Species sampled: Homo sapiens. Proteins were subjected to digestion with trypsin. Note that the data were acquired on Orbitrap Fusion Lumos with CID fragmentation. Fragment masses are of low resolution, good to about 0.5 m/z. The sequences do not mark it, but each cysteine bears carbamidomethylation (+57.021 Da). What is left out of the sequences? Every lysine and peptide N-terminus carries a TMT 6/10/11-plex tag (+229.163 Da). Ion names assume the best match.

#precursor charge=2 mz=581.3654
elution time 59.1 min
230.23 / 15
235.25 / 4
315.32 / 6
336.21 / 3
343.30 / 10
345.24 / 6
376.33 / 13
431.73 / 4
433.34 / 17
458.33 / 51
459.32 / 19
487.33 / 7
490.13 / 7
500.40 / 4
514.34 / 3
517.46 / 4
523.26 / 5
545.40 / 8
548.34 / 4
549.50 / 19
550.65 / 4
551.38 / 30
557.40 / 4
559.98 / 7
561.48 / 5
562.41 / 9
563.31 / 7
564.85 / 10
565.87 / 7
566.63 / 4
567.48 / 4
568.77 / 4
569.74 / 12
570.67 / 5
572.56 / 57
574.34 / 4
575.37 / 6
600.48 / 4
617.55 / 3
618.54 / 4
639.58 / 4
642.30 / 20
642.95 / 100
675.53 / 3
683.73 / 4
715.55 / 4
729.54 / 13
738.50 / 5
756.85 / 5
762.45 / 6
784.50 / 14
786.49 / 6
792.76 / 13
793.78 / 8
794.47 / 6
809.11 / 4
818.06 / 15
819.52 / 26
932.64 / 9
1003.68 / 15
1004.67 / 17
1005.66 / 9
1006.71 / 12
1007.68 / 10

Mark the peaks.
y1+ 376.33
y2+ 433.34
y3+ 562.41
y4+ 675.53
y5+ 762.45
y6+ 819.52
b1+ 343.30
b3+ 487.33
b4+ 600.48
b5+ 729.54
b6+ 786.49
y3-NH3+ 545.40
a1+ 315.32
precursor-H2O++ 572.56

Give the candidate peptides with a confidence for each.
IGSLEGK [confident]

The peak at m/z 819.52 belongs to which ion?
For m/z 819.52, the assignment is y6+: the last 6 residues (GSLEGK), charge 1+.